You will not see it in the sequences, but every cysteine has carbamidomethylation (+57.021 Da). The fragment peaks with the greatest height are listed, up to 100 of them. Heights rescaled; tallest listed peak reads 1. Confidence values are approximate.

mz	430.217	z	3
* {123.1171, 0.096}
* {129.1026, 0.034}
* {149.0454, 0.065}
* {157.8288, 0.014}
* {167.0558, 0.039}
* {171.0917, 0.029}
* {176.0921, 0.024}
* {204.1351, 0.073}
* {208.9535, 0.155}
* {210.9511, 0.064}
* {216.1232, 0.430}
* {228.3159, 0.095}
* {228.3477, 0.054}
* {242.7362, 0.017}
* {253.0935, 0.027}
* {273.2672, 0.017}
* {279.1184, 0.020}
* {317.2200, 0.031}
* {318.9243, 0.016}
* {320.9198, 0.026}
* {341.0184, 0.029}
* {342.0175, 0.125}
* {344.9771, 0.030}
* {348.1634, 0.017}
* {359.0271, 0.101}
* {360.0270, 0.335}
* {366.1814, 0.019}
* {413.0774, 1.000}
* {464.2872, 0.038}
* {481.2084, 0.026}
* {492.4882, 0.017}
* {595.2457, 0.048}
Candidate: HDLDNVMFIGK
Match probability: 90%
Explained intensity: 10%; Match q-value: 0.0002; From protein: Factor H binding protein-like C-terminal domain-containing protein (NCTC10529_01327, A0AAX2J5H2); Residues: 336-346; Organism: Kingella kingae; Precursor neutral mass: 1287.629 Da; Residues the ladder does not order: H1-D2, V6-M7, G10-K11
Fragment annotation: y2 = 204.14, y3 = 317.22, y4 = 464.29, b2 = 253.09, b3 = 366.18, b4 = 481.21, b5 = 595.25, y1-H2O = 129.10, b3-H2O = 348.16

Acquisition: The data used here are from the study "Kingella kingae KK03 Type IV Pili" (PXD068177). The sample under study is from Kingella kingae PYKK081. Experimental condition: strain: KK03; genotype: wild type; material: purified type IV pili; medium: chocolate agar. The proteins were cleaved with trypsin. Instrument = Orbitrap Exploris 480.